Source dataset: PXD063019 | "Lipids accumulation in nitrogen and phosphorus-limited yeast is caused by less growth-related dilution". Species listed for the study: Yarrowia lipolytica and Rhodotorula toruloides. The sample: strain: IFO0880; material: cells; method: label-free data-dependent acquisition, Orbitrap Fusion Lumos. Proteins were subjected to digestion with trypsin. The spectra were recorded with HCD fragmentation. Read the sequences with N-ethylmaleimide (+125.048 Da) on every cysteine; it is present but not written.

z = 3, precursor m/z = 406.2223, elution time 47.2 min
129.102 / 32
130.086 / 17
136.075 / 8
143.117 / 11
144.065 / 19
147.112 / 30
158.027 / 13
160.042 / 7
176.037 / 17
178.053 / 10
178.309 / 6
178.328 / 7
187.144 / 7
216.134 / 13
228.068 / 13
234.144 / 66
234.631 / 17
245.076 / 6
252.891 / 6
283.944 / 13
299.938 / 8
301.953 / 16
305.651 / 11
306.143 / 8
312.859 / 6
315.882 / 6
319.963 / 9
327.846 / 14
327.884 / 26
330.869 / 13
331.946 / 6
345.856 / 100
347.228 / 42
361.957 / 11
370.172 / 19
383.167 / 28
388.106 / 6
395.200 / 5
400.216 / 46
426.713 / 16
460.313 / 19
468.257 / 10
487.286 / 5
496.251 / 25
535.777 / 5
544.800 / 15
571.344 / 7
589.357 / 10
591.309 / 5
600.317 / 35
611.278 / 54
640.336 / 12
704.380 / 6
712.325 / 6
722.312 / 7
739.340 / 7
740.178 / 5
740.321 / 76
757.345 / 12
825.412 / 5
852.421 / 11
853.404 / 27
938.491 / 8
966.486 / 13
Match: QDRIDELLSK - 0.99
Modifications: none
Chemical formula: C51H89N15O19
Monoisotopic mass: 1215.6459 Da
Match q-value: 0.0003
Measured neutral mass: 1215.645 Da
What each peak is: 129.10: y1-H2O, 130.09: y1-NH3, 147.11: y1, 216.13: y2-H2O, 234.14: y2, 245.08: internal DE, 305.65: b5-H2O^2, 306.14: b5-NH3^2, 347.23: y3, 370.17: b6-H2O^2, 383.17: b3-NH3, 400.22: precursor-H2O^3, 426.71: b7-H2O^2, 460.31: y4, 487.29: y8^2, 496.25: b4-NH3, 535.78: b9^2, 544.80: y9^2, 571.34: y5-H2O, 589.36: y5, 611.28: b5-NH3, 704.38: y6, 739.34: b6-H2O, 740.32: b6-NH3, 757.35: b6, 852.42: b7-H2O, 853.40: b7-NH3, 966.49: b8-NH3